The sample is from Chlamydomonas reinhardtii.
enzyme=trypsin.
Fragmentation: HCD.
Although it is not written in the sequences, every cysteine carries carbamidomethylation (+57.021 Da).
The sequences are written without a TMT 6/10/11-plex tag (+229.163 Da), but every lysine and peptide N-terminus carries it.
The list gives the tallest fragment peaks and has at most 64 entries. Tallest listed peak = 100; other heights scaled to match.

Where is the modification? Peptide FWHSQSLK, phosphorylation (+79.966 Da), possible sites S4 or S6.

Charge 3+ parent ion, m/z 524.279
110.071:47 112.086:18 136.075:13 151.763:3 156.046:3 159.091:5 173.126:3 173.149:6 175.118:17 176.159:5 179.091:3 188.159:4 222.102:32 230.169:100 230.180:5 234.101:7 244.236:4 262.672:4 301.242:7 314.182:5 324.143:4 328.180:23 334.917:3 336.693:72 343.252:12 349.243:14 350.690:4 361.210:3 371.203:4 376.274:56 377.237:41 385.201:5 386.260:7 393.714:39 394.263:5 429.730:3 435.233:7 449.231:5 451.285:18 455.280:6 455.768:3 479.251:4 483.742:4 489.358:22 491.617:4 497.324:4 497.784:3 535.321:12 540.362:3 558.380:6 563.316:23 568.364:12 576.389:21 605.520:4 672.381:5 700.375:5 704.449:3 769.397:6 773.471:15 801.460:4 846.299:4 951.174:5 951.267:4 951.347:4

The modification must be on S4, not on S6, to fit y3+ at 576.389 and y4+ at 704.449. It sits on S4: FWHS[+79.9663]QSLK.

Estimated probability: 99%
Peak labels: 110.071 -> imm H, 159.091 -> imm W, 230.169 -> tag ion, 349.243 -> a1+, 350.690 -> b3++, 376.274 -> y1+, 377.237 -> b1+, 385.201 -> b4-H3PO4++, 449.231 -> b5-H3PO4++, 455.768 -> y6-H3PO4++, 489.358 -> y2+, 491.617 -> precursor-H3PO4+++, 535.321 -> a2+, 558.380 -> y3-H2O+, 563.316 -> b2+, 576.389 -> y3+, 672.381 -> a3+, 700.375 -> b3+, 704.449 -> y4+, 769.397 -> b4-H3PO4+, 773.471 -> y5-H3PO4+